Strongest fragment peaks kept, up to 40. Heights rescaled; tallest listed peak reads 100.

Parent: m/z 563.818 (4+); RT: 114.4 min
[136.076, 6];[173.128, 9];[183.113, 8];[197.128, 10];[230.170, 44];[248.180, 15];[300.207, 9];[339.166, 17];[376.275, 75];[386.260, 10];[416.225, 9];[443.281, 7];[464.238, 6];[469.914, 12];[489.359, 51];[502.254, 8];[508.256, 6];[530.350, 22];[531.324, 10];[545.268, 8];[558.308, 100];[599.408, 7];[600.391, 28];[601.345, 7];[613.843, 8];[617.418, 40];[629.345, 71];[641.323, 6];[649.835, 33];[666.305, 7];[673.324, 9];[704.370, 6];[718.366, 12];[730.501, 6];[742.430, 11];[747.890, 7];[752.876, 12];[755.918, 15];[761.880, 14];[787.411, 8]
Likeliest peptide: (tmt)-GVGDAINNGRDHSIQIK(tmt), near certain, 99%
Modifications: a TMT 6/10/11-plex tag on the N-terminus and a TMT 6/10/11-plex tag on K17; Molecular formula: C90[13C]8H164N28[15N]2O30; Intensity explained: 73%; Bond coverage: 11 of 16; Observed mass: 2251.243 Da; Residues whose order the peaks leave open: G1-V2, N7-D11
Peak identities:
intact tag: 230.170
y1+: 376.275
b2+: 386.260
b3+: 443.281
y2+: 489.359
b13+++: 508.256
b4+: 558.308
y3-H2O+: 599.408
y3-NH3+: 600.391
y3+: 617.418
b5+: 629.345
b11-NH3++: 641.323
b11++: 649.835
b12++: 718.366
y4+: 730.501
b6+: 742.430
b13-H2O++: 752.876
y11++: 755.918
b13++: 761.880

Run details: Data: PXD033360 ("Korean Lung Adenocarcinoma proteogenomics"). Species of origin: Homo sapiens. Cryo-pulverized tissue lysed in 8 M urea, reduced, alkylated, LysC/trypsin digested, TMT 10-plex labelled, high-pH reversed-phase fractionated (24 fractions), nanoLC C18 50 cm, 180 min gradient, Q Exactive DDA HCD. Sample conditions: material: lung tissue; clinical group: never-smoker lung adenocarcinoma without EGFR or ALK alteration; extract: tryptic peptides, high-pH reversed-phase fraction, global proteome; fraction: 18. Proteolytic enzyme: trypsin. The instrument was Q Exactive, and the fragmentation method was HCD.